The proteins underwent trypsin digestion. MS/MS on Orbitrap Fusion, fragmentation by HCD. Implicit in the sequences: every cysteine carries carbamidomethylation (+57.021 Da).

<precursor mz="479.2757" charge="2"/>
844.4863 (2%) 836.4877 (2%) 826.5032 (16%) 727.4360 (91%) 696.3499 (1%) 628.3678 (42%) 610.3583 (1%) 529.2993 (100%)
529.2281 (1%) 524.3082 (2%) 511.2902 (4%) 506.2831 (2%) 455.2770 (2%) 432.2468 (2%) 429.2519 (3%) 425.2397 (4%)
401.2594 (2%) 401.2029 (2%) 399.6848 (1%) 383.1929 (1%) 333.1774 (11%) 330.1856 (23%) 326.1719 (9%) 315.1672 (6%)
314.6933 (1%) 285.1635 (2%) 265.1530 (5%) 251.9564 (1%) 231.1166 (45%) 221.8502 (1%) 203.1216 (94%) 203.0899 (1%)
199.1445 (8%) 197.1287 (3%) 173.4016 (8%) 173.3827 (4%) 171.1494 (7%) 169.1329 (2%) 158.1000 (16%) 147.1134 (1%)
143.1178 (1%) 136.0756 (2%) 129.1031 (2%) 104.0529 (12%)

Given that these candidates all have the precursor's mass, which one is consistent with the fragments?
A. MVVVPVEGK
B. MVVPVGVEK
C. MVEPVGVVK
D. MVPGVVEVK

Best fit: A
Looking at matched b and y ions, we get 11 for A, 7 for B, 4 for C and 4 for D.

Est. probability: 99%
Assignments:
y1	147.1134
y3	333.1774
y4	432.2468
y5	529.2993
y5(2+)	265.1530
y6	628.3678
y7	727.4360
y8	826.5032
b2	231.1166
b3	330.1856
b4	429.2519
y1-18	129.1031
y3-18	315.1672
y5-18	511.2902
y6-18	610.3583
a2	203.1216
a4	401.2594
internal-VP-28	169.1329
internal-VV-28	171.1494
internal-VP	197.1287
internal-VV	199.1445
internal-PVE	326.1719
internal-PVEG	383.1929
internal-VPVE	425.2397
immonium M	104.0529